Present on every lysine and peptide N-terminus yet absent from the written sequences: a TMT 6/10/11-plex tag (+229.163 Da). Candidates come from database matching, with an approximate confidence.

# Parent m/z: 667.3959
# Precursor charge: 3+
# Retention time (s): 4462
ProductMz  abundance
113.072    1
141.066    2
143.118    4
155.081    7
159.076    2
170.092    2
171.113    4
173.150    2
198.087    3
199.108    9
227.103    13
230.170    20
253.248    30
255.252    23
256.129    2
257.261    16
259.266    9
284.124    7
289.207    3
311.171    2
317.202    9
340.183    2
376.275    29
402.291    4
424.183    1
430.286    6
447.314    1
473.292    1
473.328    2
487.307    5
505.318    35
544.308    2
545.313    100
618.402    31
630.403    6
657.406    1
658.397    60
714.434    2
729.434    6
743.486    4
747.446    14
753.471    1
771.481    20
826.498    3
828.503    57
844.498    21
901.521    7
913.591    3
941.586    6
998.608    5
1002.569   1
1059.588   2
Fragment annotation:
- y1 +K, 376.28
- y2 +E, 505.32
- y3 +L, 618.40
- y4 +E, 747.45
- y5 +P, 844.50
- y6 +G, 901.52
- y7 +T, 1002.57
- y8 +G, 1059.59
- b1 +S, 317.20
- b2 +I, 430.29
- b3 +D, 545.31
- b4 +I, 658.40
- b5 +I, 771.48
- b6 +G, 828.50
- b7 +L, 941.59
- b8 +G, 998.61
- y2-H2O, 487.31
- y4-H2O, 729.43
- b5-H2O, 753.47
- a1, 289.21
- a2, 402.29
- a4, 630.40
- a5, 743.49
- a7, 913.59
- int. GT-H2O, 141.07
- int. IG-CO, 143.12
- int. GP, 155.08
- int. GT, 159.08
- int. IG, 171.11
- int. PE-CO, 199.11
- int. PE, 227.10
- int. TGP, 256.13
- int. GPE, 284.12
- cleaved tag, 230.17
Proposed peptide: SIDIIGLGTGPELEK
Conf.: 0.99
Runners-up: none
Theoretical neutral mass: 1999.1607 Da
Precursor mass error: +2.6 ppm
Matched intensity: 83%
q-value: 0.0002
Organism: Pisum sativum
Measured neutral mass: 1999.166 Da

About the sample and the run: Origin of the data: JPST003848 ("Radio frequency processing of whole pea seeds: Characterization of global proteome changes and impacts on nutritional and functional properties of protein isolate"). Species of origin: Lathyrus oleraceus subsp. oleraceus. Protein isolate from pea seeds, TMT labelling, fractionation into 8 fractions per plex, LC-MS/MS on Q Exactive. Recorded for this sample: material: seed protein isolate. Protein cleavage by trypsin. Note that the instrument was Q Exactive.